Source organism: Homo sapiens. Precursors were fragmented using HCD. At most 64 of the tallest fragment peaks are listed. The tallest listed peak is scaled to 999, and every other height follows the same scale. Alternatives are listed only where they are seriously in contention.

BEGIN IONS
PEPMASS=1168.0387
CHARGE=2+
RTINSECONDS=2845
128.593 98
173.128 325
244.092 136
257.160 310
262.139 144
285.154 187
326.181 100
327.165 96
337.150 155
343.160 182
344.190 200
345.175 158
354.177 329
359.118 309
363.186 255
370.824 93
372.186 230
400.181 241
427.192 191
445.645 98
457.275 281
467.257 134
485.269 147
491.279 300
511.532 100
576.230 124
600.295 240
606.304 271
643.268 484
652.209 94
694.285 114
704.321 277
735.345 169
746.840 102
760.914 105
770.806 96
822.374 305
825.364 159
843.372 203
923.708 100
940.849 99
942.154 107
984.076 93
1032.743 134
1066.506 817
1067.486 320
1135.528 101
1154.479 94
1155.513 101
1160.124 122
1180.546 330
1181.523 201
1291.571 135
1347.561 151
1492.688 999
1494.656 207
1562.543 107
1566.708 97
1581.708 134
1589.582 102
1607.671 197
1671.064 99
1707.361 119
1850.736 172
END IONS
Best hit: SIGGGIDQDPSQNPFSEDKTDK, confident, 99%
Chemical formula: C97H151N27O40
Intensity explained: 61%
Bonds covered: 12 of 21
Source protein: Tax1-binding protein 3 (TAX1BP3, O14907)
Residues: 32-53
Assignments:
1492.69,y13
1066.51,y9
1180.55,y10
354.18,b5-H2O
173.13,a2
359.12,int. DQD
822.37,y7
491.28,y4
457.28,a6
704.32,int. PFSEDK
606.30,y5
363.19,y3
600.30,b7
372.19,b5
843.37,b9
344.19,a5
427.19,int. PSQN
285.15,int. IGGG
343.16,int. GGID
735.35,y6
825.36,b9-H2O
345.18,y3-H2O
485.27,b6
262.14,y2
244.09,int. DQ
1291.57,y11-NH3
467.26,b6-H2O
576.23,int. PFSED
746.84,y13++
1155.51,b12